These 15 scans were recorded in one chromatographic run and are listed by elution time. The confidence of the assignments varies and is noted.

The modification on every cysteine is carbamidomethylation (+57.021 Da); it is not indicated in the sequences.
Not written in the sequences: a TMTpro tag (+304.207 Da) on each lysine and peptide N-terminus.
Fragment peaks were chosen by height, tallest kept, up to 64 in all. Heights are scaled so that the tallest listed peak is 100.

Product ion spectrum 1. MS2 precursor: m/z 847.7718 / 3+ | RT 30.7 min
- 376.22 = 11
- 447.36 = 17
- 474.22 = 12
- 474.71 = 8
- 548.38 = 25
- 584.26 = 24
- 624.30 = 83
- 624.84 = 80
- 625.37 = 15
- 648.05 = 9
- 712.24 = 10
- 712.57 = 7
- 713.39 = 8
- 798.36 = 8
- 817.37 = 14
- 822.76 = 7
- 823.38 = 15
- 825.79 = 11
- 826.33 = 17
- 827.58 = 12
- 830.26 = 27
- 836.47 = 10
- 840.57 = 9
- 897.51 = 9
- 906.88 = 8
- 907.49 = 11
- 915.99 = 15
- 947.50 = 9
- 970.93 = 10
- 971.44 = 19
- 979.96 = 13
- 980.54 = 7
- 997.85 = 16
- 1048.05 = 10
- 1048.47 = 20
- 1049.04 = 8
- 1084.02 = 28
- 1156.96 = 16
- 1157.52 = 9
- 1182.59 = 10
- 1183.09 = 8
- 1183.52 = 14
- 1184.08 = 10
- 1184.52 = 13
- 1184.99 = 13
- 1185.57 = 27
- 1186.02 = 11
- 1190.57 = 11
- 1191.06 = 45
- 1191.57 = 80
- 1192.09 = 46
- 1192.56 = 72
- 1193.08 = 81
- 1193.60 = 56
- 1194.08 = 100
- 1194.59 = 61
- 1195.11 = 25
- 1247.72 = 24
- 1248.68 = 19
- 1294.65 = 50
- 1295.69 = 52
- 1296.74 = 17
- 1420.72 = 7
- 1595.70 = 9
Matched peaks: -
Sequence: not identified

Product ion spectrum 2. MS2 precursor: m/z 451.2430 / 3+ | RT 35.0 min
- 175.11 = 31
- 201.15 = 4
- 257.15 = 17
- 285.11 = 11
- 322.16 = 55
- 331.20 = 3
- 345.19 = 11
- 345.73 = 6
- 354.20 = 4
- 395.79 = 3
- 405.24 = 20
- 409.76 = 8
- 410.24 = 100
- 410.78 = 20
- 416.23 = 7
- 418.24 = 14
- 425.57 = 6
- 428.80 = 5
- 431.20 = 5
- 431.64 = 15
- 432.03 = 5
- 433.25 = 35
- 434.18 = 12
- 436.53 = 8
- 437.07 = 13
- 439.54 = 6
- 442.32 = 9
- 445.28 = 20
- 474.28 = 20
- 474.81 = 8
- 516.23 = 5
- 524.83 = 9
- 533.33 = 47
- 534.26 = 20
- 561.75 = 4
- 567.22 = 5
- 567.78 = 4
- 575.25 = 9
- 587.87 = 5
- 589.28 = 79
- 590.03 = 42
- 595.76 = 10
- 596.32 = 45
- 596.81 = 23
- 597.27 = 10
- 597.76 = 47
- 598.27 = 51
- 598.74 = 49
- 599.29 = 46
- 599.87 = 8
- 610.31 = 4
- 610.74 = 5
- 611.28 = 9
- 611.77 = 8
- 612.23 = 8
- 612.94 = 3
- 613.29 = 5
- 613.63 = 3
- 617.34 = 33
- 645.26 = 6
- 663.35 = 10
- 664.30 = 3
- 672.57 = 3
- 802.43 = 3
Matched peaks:
y1	175.11
y3	405.24
y5	663.35
b1	418.24
b2	533.33
b3++	345.19
b4++	409.76
b5++	474.28
b6++	524.83
b7++	589.28
y5-H2O	645.26
precursor-H2O+++	445.28
y5 M+1	664.30
Sequence: IDREETER
Chance of being right: 90%
Other possibilities: none
Modifications: only the fixed ones
Chemical formula: C49[13C]7H95N15[15N]2O21
Precursor error: +0.6 ppm
Share of listed intensity explained: 25%

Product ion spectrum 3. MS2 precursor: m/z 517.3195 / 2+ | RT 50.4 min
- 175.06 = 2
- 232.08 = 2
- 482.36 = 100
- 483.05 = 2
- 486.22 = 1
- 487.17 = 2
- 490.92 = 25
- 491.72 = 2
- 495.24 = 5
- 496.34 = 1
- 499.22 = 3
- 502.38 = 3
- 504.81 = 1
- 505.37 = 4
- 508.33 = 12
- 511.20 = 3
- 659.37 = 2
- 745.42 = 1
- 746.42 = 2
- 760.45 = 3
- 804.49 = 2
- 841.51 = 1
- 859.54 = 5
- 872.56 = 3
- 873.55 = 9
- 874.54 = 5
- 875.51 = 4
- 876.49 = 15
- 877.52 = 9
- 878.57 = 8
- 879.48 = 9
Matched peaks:
y1	175.06
b5	746.42
b6	859.54
b6-H2O	841.51
precursor-H2O++	508.33
Sequence: SVGPTIR
Chance of being right: 60%
Other possibilities: SLPGTVR, 15%; ADGLVVR, 5%; none of these, 20%

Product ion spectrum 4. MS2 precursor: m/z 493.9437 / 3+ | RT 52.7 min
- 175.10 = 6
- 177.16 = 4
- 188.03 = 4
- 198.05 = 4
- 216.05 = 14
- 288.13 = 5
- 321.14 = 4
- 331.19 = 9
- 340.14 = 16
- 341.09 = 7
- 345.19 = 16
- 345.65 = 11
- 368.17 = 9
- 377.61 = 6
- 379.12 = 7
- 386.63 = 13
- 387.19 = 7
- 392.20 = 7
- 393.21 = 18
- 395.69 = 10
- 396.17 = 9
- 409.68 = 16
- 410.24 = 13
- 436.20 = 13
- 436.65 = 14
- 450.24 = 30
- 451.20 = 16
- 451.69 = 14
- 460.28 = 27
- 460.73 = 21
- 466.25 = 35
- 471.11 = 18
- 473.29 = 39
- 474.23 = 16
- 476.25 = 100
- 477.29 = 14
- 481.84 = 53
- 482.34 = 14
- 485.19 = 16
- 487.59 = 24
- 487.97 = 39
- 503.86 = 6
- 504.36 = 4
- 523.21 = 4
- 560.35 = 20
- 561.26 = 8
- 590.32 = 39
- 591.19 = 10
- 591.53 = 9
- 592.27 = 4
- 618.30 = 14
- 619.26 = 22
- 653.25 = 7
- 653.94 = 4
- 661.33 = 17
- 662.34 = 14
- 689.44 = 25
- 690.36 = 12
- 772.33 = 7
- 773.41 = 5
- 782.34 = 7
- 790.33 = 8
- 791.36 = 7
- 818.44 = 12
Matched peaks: -
Sequence: unidentified

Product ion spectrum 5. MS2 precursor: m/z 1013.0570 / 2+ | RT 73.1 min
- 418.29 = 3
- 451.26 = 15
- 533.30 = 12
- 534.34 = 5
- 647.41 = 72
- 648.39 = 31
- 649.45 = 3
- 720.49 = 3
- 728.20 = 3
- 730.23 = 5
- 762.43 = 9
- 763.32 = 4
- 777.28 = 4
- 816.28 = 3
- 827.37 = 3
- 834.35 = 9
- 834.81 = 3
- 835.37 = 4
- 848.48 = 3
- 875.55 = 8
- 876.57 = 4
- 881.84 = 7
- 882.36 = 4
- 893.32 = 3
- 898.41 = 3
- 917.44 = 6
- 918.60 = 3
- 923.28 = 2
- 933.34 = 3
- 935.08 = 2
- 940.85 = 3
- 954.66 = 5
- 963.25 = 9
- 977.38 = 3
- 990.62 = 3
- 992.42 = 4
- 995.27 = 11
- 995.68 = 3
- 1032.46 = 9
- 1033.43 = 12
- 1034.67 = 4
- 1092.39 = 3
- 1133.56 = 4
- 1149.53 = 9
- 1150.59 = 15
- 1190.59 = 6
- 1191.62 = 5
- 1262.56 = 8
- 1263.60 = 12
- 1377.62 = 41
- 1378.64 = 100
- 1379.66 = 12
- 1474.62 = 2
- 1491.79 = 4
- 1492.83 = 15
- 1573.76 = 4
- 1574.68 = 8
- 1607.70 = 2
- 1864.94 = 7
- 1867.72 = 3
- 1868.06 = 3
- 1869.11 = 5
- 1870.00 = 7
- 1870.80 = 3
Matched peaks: -
Sequence: no reliable match

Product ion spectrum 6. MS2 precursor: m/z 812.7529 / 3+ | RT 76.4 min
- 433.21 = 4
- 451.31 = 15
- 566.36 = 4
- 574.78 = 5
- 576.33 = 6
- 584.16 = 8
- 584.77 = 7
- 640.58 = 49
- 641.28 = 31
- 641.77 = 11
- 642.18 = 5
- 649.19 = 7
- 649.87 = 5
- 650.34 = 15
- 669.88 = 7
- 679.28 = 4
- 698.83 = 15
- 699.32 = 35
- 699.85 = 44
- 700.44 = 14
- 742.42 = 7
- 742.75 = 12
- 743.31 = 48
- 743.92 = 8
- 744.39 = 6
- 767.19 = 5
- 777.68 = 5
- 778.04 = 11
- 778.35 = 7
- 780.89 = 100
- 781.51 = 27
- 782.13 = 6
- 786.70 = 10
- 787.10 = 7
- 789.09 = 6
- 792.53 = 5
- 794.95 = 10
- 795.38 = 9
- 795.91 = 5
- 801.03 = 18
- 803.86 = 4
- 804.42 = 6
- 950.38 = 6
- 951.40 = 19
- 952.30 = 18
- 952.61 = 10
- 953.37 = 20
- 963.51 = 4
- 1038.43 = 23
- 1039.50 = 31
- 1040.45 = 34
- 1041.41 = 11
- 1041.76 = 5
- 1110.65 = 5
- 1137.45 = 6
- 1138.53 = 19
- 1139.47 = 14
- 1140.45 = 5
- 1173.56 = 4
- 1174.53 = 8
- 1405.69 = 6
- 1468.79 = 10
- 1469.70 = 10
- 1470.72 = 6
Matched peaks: -
Sequence: unassigned

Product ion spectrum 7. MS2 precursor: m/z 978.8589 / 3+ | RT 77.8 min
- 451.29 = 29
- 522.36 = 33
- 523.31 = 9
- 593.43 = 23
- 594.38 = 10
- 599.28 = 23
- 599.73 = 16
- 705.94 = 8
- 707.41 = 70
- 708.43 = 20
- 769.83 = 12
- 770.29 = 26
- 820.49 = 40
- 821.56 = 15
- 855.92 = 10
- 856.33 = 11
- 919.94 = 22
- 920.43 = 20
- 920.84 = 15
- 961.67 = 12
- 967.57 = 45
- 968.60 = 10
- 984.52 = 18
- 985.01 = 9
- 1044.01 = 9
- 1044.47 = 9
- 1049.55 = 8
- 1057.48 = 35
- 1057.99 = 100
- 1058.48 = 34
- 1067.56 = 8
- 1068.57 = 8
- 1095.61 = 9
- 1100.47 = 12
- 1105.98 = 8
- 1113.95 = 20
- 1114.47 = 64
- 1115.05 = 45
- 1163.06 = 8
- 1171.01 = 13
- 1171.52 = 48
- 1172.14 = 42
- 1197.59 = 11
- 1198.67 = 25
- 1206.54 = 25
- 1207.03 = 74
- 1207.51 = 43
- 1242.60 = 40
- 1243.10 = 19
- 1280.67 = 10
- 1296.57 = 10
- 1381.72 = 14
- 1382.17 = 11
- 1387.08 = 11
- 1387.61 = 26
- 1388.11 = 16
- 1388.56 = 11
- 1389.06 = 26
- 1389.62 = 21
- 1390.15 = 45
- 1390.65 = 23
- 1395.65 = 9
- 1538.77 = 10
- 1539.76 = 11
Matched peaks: -
Sequence: none found

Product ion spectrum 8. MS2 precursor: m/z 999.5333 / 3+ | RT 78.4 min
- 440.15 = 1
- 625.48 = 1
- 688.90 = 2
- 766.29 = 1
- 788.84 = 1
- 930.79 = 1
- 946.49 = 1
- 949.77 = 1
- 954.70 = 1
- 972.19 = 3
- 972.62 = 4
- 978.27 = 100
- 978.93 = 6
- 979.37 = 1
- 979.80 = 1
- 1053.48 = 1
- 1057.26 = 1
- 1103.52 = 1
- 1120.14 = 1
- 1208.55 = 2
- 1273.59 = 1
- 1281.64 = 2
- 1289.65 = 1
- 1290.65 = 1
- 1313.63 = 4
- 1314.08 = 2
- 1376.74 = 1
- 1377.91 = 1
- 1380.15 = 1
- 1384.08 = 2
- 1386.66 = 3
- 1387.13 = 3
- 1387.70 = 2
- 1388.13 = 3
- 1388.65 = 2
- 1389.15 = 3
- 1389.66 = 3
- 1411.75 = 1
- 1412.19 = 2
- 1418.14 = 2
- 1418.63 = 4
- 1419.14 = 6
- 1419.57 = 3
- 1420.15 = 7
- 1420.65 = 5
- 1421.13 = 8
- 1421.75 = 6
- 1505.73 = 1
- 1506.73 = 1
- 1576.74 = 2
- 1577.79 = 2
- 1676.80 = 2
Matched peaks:
b18++	1313.63
Sequence: M[Oxidation]EANLEQLAVAESWENGKPVR picked at isotope +1
Chance of being right: 90%
Other possibilities: none
Modifications: oxidation on M1
Chemical formula: C118[13C]14H213N31[15N]4O41S
Share of listed intensity explained: 2%

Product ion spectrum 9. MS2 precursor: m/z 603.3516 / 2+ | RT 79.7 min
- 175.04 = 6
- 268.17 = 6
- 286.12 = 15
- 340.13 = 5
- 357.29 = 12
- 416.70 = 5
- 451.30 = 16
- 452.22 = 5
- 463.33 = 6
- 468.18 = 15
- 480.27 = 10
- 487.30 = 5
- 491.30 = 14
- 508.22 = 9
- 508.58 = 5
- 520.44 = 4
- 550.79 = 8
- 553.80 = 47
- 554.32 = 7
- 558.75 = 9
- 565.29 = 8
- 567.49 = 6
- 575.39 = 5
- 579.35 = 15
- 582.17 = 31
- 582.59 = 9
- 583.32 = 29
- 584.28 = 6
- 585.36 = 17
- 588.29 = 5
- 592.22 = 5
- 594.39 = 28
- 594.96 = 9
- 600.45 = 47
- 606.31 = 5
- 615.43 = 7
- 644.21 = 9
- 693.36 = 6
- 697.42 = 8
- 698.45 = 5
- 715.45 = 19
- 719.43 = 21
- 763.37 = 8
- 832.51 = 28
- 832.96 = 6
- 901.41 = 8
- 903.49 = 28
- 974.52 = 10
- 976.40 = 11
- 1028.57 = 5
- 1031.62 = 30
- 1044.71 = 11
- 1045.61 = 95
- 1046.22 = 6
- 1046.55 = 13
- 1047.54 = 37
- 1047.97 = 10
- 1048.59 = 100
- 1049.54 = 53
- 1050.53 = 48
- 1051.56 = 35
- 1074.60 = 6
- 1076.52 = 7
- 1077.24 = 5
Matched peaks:
y1	175.04
y4	487.30
y5	600.45
y6	715.45
b1	491.30
b2	606.31
b3	719.43
b4	832.51
b5	903.49
b6	1031.62
y2-NH3	286.12
y3-NH3	357.29
y6-H2O	697.42
b2-H2O	588.29
a1	463.33
precursor-H2O++	594.39
Sequence: WDLLAQR
Chance of being right: 80%
Other possibilities: WDLLAGAR, 10%

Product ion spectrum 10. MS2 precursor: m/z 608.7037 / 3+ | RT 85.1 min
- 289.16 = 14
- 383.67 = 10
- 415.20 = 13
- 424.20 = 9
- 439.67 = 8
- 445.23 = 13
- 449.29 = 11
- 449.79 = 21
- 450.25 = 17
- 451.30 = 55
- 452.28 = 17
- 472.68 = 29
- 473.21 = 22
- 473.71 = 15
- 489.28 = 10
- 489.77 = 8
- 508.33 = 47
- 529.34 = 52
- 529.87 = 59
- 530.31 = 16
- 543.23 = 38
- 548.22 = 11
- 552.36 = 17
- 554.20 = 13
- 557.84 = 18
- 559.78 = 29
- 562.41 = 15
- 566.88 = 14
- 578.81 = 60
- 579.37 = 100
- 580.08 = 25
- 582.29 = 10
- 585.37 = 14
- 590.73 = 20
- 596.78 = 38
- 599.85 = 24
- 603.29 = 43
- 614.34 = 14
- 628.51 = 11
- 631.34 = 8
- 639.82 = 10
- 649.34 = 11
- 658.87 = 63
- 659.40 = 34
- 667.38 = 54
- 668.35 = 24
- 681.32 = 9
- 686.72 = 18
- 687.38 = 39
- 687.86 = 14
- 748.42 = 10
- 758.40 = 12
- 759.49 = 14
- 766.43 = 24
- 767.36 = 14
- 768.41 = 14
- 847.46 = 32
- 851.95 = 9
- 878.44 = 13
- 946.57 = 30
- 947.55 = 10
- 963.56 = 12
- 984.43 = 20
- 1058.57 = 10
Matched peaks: -
Sequence: not identified

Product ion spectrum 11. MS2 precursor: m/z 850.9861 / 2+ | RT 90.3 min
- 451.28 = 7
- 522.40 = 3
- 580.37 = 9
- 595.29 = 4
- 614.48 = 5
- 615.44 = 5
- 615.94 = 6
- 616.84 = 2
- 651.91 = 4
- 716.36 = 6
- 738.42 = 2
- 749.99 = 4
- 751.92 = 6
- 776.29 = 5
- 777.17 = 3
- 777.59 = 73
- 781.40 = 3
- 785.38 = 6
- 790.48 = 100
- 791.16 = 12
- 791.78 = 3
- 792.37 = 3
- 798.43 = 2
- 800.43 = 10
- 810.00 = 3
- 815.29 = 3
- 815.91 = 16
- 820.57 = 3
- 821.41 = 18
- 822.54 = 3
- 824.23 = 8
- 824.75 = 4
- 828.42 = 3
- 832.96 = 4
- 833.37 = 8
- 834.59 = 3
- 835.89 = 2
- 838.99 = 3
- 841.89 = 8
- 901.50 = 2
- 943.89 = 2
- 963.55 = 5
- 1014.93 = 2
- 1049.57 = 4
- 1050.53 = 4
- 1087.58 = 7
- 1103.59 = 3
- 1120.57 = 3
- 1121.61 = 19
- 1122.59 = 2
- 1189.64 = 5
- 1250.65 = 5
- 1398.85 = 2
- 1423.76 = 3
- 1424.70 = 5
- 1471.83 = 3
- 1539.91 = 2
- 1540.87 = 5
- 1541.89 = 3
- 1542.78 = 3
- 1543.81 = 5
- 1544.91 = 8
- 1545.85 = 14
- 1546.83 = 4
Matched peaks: -
Sequence: unassigned

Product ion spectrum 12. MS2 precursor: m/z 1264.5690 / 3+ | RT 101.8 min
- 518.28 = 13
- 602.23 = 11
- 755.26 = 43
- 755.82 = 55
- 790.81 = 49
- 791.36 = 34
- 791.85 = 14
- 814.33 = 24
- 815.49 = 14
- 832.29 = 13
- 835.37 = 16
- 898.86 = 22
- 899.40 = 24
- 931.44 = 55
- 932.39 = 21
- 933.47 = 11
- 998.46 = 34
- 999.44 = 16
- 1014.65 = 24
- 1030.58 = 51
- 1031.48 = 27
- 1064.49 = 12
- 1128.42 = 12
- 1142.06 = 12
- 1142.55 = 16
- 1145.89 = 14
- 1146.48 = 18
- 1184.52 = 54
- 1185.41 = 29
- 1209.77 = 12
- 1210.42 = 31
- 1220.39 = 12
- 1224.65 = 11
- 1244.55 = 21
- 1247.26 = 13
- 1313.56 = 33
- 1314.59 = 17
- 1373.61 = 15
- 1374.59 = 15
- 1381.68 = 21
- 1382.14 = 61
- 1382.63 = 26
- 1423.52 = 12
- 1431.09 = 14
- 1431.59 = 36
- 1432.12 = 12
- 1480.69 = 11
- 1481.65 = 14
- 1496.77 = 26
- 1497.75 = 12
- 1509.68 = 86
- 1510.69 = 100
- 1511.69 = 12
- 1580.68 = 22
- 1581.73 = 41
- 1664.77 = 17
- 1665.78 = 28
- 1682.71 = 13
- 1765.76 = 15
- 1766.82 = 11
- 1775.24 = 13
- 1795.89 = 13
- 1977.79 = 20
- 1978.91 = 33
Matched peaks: -
Sequence: no confident match

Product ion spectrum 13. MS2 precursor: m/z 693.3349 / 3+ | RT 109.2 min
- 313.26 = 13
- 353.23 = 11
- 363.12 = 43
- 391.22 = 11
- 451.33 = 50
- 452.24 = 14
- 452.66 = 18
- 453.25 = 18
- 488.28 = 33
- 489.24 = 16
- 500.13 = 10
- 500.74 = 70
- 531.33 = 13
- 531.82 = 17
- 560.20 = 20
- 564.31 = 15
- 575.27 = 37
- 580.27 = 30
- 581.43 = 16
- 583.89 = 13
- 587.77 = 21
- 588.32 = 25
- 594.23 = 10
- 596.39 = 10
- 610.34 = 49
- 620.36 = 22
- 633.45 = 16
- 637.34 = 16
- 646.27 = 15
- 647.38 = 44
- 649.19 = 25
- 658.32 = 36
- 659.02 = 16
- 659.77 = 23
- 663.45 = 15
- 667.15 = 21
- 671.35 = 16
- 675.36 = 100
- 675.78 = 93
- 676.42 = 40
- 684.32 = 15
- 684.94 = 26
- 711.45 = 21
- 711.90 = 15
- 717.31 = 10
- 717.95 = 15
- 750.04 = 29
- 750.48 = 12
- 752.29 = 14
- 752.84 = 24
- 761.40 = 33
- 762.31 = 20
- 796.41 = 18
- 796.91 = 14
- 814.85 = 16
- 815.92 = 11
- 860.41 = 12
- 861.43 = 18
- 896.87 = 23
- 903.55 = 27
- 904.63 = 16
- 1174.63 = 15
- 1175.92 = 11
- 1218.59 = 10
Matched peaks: -
Sequence: none found

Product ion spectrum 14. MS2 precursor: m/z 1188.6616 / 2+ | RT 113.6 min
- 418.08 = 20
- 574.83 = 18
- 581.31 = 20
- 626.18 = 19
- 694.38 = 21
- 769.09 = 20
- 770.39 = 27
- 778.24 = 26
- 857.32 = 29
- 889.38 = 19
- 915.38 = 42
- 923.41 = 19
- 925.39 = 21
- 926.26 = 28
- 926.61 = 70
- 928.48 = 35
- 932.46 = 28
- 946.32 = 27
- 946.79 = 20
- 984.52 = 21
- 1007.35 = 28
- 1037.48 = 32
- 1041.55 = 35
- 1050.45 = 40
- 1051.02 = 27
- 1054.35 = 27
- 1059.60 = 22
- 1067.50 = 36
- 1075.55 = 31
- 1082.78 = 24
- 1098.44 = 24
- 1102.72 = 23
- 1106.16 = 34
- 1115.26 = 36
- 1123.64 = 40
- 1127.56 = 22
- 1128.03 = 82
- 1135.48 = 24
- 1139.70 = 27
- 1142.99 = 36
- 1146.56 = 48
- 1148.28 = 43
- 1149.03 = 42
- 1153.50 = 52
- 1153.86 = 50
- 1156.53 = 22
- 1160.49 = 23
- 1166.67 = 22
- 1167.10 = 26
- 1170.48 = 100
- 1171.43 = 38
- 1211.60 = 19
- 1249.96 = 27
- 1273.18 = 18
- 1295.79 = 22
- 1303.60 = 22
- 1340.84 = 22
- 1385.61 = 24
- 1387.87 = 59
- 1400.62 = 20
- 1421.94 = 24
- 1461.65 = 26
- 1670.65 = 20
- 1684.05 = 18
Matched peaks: -
Sequence: no reliable match

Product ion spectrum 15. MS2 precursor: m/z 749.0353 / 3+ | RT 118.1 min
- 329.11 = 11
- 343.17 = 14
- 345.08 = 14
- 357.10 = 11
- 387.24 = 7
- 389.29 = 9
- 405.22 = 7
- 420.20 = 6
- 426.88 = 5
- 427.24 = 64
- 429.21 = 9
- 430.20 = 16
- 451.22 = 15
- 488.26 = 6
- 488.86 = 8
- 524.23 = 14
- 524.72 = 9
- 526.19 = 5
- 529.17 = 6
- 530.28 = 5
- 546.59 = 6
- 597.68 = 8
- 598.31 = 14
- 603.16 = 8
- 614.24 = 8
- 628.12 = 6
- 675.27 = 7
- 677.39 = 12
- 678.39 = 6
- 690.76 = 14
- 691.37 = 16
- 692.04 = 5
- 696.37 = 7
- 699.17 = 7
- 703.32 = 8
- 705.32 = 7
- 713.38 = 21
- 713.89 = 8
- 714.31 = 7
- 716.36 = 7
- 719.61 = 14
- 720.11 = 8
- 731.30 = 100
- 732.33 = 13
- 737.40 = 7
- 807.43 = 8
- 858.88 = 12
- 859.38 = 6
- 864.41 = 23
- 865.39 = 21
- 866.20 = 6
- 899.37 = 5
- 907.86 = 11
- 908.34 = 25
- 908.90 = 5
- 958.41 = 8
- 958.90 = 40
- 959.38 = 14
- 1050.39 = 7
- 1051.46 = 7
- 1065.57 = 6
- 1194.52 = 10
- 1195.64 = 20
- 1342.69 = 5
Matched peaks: -
Sequence: no confident match

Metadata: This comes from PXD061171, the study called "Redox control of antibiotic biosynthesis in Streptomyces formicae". The sample is from Streptomyces formicae. The digest was prepared with trypsin. For these measurements the instrument was Orbitrap Eclipse and fragmentation was done by CID. The fragment scans are low resolution (about ±0.5 m/z).